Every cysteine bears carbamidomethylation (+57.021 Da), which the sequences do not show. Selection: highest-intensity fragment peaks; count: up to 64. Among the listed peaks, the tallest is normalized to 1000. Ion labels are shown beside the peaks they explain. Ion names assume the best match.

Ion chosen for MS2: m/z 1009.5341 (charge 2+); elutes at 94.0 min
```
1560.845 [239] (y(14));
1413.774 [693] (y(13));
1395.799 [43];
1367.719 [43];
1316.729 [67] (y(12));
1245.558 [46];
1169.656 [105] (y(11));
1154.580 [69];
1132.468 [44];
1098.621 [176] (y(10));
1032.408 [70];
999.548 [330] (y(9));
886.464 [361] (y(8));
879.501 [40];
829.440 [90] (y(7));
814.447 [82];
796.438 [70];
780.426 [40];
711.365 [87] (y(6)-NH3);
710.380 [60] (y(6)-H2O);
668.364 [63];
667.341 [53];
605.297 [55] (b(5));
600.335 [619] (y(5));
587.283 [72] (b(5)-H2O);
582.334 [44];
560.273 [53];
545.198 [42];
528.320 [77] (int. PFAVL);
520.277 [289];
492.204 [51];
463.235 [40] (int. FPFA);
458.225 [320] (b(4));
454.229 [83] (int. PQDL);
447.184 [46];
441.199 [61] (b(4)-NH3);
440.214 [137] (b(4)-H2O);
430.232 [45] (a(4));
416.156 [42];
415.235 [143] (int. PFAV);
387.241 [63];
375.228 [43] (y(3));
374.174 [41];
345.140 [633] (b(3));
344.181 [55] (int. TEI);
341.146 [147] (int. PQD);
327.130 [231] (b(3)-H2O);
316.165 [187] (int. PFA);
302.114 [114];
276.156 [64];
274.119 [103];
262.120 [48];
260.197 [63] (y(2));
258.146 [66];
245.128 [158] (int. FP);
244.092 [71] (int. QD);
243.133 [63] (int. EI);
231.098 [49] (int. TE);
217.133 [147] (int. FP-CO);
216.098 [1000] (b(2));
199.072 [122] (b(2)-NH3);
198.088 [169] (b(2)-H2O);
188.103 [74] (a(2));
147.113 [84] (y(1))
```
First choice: NTEIFPFAVLGTQPQDLK (confident)
PTMs: none
Precursor mass error: +0.8 ppm
Explained intensity: 81%
Bond coverage: 14 of 17
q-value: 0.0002
Protein: Acyl-[acyl-carrier-protein]--UDP-N-acetylglucosamine O-acyltransferase (lpxA, O25927)
Organism: Helicobacter pylori
Order not fixed by the main ion series: N1-T2, T12-Q13, P14-Q15

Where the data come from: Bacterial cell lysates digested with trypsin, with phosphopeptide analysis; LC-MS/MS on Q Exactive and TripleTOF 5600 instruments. The sample: organism: Helicobacter pylori. Digestion: trypsin.